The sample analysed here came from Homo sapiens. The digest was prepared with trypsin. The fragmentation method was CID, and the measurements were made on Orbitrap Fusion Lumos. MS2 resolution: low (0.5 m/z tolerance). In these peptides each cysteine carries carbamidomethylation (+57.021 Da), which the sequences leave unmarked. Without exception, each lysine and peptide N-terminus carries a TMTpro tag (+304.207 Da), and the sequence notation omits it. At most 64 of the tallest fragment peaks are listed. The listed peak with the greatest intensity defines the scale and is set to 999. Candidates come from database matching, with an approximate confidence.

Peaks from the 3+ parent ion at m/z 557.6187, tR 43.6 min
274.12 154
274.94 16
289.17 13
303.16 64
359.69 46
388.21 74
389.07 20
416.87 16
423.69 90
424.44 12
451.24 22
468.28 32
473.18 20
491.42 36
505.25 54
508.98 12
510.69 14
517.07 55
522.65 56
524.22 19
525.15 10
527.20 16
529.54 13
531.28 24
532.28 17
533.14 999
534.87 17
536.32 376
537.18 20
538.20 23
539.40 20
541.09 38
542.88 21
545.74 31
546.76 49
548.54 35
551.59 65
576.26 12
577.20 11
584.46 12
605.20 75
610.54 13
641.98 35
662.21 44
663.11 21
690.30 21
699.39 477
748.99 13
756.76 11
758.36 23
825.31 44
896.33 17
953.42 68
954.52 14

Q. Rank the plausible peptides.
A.
1) YHLGAYTGDDVR 99%

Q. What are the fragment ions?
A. 699.39 -> b(10)++; 274.12 -> y(2); 423.69 -> b(5)++; 605.20 -> b(2); 388.21 -> b(4)++; 953.42 -> y(9); 303.16 -> b(2)++; 505.25 -> b(6)++; 546.76 -> b(7)-H2O++; 359.69 -> b(3)++; 825.31 -> y(7); 662.21 -> y(6); 641.98 -> b(9)++; 663.11 -> y(6) isotope; 896.33 -> y(8); 954.52 -> y(9) isotope